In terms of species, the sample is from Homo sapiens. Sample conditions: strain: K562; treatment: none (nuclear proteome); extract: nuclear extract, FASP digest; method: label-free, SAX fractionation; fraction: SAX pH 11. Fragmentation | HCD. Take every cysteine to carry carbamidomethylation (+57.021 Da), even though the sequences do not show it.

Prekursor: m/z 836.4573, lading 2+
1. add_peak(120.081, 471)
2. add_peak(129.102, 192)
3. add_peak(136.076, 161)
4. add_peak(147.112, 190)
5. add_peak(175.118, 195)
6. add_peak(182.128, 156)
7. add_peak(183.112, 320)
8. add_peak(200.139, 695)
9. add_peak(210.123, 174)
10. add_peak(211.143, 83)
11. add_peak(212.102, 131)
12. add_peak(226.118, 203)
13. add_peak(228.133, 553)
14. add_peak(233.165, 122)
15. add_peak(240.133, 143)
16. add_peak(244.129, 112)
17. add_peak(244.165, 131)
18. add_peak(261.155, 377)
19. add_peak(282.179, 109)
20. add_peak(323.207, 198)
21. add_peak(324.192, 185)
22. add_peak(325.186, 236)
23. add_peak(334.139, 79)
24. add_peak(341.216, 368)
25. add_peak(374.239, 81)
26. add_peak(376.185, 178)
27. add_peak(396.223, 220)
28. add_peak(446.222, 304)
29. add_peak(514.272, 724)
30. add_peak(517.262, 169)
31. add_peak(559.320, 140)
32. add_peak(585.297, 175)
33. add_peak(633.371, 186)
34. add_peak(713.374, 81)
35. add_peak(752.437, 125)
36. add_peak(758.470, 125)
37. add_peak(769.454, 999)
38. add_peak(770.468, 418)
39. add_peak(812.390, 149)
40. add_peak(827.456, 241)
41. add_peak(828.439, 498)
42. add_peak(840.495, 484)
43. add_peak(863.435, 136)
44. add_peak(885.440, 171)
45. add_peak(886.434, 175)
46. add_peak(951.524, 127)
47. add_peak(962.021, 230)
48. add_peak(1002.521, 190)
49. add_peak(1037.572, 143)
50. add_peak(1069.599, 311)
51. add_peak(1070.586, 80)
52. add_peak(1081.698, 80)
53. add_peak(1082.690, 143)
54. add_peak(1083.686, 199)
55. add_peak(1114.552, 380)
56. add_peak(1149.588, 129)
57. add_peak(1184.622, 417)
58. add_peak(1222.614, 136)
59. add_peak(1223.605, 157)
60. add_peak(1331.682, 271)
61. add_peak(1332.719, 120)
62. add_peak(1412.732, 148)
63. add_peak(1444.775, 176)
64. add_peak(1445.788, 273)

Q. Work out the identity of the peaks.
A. 147.112 = y1 +K, 261.155 = y2 +N, 374.239 = y3 +I, 559.320 = y5 +NA, 769.454 = y7 +PL, 840.495 = y8 +A, 1069.599 = y10 +TQ, 1184.622 = y11 +D, 1331.682 = y12 +F, 1444.775 = y13 +L, 228.133 = b2 +QV, 341.216 = b3 +L, 129.102 = y1-H2O, 244.129 = y2-NH3, 951.524 = y9-NH3, 210.123 = b2-H2O, 323.207 = b3-H2O, 324.192 = b3-NH3, 585.297 = b5-H2O, 885.440 = b8-H2O, 886.434 = b8-NH3, 200.139 = a2, 827.456 = precursor-H2O++, 211.143 = int. PL, 282.179 = int. APL, 325.186 = int. PLN, 376.185 = int. LFD, 396.223 = int. APLN, 120.081 = F immonium, 1445.788 = y13 M+1

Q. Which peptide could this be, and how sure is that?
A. QVLFDTQAPLNAINK, probability 0.99

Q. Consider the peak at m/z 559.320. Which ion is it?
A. Identity of m/z 559.320: y5 - the last 5 residues (NAINK), charge 1+.

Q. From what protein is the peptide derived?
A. Mediator of RNA polymerase II transcription subunit 14 (MED14, O60244), residues 870 to 884.

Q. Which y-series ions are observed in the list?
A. y1, y2, y3, y5, y7, y8, y10, y11, y12 and y13.